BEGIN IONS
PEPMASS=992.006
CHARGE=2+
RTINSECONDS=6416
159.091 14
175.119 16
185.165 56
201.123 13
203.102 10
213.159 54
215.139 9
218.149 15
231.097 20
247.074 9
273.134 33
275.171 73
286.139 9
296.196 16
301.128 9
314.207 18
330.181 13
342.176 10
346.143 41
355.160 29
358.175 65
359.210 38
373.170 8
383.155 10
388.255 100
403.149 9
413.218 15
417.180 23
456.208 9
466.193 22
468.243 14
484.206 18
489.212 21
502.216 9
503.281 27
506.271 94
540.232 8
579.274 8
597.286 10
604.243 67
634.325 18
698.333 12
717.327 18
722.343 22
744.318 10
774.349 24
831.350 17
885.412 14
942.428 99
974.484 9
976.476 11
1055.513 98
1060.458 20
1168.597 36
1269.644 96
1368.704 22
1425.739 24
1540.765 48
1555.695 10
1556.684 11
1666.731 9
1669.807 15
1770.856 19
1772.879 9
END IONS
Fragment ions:
- y1 +R, 175.119
- y4 +FPS, 506.271
- y6 +TD, 722.343
- y7 +Y, 885.412
- y8 +G, 942.428
- y9 +I, 1055.513
- y10 +I, 1168.597
- y11 +T, 1269.644
- y12 +V, 1368.704
- y13 +G, 1425.739
- y14 +N(+0.98), 1540.765
- y15 +E, 1669.807
- y16 +T, 1770.856
- b2 +IV, 213.159
- b3 +T, 314.207
- y3-NH3, 342.176
- b3-H2O, 296.196
- b6-H2O, 597.286
- a2, 185.165
- int. VT, 201.123
- int. TE-CO, 203.102
- int. TI, 215.139
- int. TE, 231.097
- int. N(+0.98)GVT, 373.170
Leading candidate: IVTEN(+0.98)GVTIIGYTDFPSR
Confidence: 99%
Mods: deamidation on N5
Bonds covered: 13 of 17
Source protein: NAD(P) transhydrogenase subunit alpha (pntA, Q5LPM8)
Protein positions: 306-323
Precursor neutral mass: 1981.997 Da
Order not shown by the fragments: I1-V2, T13-D14, F15-S17

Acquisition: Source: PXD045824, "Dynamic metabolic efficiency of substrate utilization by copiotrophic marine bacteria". The study's record names Alteromonas macleodii and Ruegeria pomeroyi DSS-3. Sample conditions: strain: DSS-3; material: cells; medium: acetate. The proteins had been digested by trypsin. Mass spectrometer: Orbitrap Fusion.